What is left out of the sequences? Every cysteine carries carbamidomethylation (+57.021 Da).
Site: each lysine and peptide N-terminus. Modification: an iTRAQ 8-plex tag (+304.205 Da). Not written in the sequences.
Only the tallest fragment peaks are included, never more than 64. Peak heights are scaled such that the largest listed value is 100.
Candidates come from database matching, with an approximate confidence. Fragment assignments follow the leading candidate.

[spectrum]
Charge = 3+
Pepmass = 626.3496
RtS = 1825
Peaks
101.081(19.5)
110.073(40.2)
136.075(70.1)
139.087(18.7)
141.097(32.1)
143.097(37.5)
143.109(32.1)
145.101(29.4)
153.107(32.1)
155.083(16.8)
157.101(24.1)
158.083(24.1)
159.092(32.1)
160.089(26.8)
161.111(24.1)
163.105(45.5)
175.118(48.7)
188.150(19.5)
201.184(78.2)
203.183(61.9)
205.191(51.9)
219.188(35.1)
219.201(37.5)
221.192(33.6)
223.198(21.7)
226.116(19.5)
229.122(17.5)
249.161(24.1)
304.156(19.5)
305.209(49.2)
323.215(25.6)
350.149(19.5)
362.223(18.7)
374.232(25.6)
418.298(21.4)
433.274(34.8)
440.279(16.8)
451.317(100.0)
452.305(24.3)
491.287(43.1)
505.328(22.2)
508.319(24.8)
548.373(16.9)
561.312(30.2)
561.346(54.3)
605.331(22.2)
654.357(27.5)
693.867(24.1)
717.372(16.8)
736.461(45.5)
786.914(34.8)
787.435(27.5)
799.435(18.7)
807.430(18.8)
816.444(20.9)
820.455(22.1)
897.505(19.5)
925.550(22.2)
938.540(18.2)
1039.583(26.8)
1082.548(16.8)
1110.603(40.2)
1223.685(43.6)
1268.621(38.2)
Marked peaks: imm Y = 136.075, imm W = 159.092, y1 = 175.118, y2 = 304.156, tag ion = 305.209, b1 = 491.287, b2 = 654.357, y9(2+) = 693.867, y3 = 736.461, b8(2+) = 787.435, b4-H2O = 820.455, y6 = 1039.583, y7 = 1110.603, y8 = 1223.685
Best hit: WYLATSDKER
Match probability: 99%
PTMs: only the fixed ones
Chemical formula: C71[13C]14H133N21[15N]2O24
Error: -1.8 ppm
Cleavages seen: 7 of 9
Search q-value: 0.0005
Neutral mass: 1876.027 Da
Residues the ladder does not order: T5-D7

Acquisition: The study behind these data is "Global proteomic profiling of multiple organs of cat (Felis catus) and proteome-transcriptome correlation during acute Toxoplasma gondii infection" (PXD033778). The biological source of the sample is Felis catus. Sample conditions: time: 7 days post-infection. The proteins were cleaved with trypsin. Which instrument? TripleTOF 5600.